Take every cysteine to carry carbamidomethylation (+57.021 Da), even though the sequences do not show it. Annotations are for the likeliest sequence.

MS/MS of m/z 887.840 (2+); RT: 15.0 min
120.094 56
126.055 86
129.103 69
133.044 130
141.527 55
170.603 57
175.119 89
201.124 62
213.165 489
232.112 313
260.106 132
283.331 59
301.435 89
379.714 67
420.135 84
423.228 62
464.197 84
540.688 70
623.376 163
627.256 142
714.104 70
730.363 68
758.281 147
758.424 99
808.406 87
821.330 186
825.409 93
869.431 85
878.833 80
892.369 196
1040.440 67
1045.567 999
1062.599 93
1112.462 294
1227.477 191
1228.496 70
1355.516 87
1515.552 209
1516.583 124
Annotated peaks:
mz,ion
175.119,y1
464.197,y3
627.256,y4
821.330,y6
892.369,y7
1112.462,y9
1227.477,y10
1355.516,y11
1515.552,y12
758.281,y12 2+
260.106,b2
420.135,b3
133.044,a1
232.112,a2
878.833,prec-H2O 2+
Peptide candidates:
1) CVCQDGYAGHYCER, secure, 99%
Modifications: only the fixed ones; Theoretical neutral mass: 1773.6658 Da; Bond coverage: 9 of 13; From protein: Laminin alpha 4 (lama4, Q2TJF5); Residues: 123-136; Precursor neutral mass: 1773.665 Da; Order not fixed by the main ion series: C1-V2, G6-Y7, G9-H10, C12-E13

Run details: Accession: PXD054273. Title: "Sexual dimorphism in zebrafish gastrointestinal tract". Source species: Danio rerio. Sample details: material: gastrointestinal tract. Proteins were cut into peptides with trypsin. Note that the data were acquired on Q Exactive HF with HCD fragmentation.